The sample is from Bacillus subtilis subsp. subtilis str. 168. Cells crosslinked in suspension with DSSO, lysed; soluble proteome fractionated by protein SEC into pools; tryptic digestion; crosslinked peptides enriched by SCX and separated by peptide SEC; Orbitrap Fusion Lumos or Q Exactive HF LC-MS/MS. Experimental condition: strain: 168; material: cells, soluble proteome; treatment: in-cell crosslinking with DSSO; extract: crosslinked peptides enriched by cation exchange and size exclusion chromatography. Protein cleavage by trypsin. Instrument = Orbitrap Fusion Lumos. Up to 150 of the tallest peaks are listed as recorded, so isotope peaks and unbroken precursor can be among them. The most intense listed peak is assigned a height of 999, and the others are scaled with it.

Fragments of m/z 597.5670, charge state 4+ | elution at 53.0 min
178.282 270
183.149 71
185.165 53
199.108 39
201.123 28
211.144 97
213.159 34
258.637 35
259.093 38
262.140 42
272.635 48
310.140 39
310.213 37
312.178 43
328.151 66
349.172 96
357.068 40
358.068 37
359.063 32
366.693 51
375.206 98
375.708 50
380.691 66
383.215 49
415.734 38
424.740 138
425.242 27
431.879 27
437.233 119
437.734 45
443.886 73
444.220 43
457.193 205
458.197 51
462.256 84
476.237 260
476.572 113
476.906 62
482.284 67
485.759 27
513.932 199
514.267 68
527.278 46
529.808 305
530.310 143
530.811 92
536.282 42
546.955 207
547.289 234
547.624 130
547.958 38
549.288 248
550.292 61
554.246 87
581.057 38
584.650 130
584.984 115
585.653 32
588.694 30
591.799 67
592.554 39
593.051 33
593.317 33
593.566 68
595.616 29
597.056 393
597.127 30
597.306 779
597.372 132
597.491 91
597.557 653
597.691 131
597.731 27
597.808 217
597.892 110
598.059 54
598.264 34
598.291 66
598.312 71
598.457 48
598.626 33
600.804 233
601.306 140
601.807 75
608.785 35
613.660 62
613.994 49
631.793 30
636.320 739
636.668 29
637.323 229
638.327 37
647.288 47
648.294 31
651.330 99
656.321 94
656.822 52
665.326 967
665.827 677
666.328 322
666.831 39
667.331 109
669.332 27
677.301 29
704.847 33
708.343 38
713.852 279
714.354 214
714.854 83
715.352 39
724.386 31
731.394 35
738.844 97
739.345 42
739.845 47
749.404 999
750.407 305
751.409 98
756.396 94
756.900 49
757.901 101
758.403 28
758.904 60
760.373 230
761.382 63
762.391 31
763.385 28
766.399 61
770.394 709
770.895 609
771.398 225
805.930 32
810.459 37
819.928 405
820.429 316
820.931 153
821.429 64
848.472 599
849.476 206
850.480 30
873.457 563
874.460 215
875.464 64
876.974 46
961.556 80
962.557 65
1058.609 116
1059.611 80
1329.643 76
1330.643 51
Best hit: VSDHHAIIPTEEPLVLSSLSDK, probability 99%
PTMs: none | Elemental formula: C105H171N27O36 | Error: +0.4 ppm | Backbone bonds with an ion: 15 of 21 | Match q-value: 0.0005 | Protein: DNA topoisomerase 3 (topB, P96583) | Residues: 362-383 | Precursor neutral mass: 2386.239 Da | Order not shown by the fragments: V1-A6, D21-K22
Peak annotations:
183.15	IP-CO internal
185.17	LV-CO internal
199.11	PT internal
201.12	LS internal
211.14	IP internal
213.16	LV internal
259.09	EE internal
262.14	y2
310.14	PTE-H2O internal
310.21	PLV internal
328.15	PTE internal
349.17	y3
366.69	y7-NH3²⁺
375.21	y7²⁺
375.71	y7²⁺ M+1
380.69	b7²⁺
415.73	y8-H2O²⁺
424.74	y8²⁺
425.24	y8²⁺ M+1
437.23	b8²⁺
437.73	b8²⁺ M+1
443.89	b12³⁺
444.22	b12³⁺ M+1
457.19	PTEE internal
458.20	PTEE internal M+1
462.26	y4
476.24	b13³⁺
476.57	b13³⁺ M+1
476.91	b13³⁺ M+2
485.76	b9²⁺
513.93	b14³⁺
514.27	b14³⁺ M+1
527.28	b10-H2O²⁺
529.81	y10²⁺
530.31	y10²⁺ M+1
530.81	y10²⁺ M+2
536.28	b10²⁺
546.96	b15³⁺
547.29	b15³⁺ M+1
547.62	b15³⁺ M+2
547.96	b15³⁺ M+3
549.29	y5
550.29	y5 M+1
554.25	PTEEP internal
584.65	b16³⁺
584.98	b16³⁺ M+1
591.80	b11-H2O²⁺
600.80	b11²⁺
601.31	b11²⁺ M+1
601.81	b11²⁺ M+2
613.66	b17³⁺
613.99	b17³⁺ M+1
636.32	y6
637.32	y6 M+1
638.33	y6 M+2
647.29	b6
648.29	b6 M+1
656.32	b12-H2O²⁺
656.82	b12-H2O²⁺ M+1
665.33	b12²⁺
665.83	b12²⁺ M+1
666.33	b12²⁺ M+2
666.83	b12²⁺ M+3
667.33	PTEEPL internal
704.85	b13-H2O²⁺
713.85	b13²⁺
714.35	b13²⁺ M+1
714.85	b13²⁺ M+2
715.35	b13²⁺ M+3
731.39	y7-H2O
749.40	y7
750.41	y7 M+1
751.41	y7 M+2
757.90	y14²⁺
758.40	y14²⁺ M+1
760.37	b7
761.38	b7 M+1
762.39	b7 M+2
770.39	b14²⁺
770.90	b14²⁺ M+1
771.40	b14²⁺ M+2
805.93	y15-NH3²⁺
819.93	b15²⁺
820.43	b15²⁺ M+1
820.93	b15²⁺ M+2
821.43	b15²⁺ M+3
848.47	y8
849.48	y8 M+1
850.48	y8 M+2
873.46	b8
874.46	b8 M+1
875.46	b8 M+2
961.56	y9
962.56	y9 M+1
1058.61	y10
1059.61	y10 M+1
1329.64	b12
1330.64	b12 M+1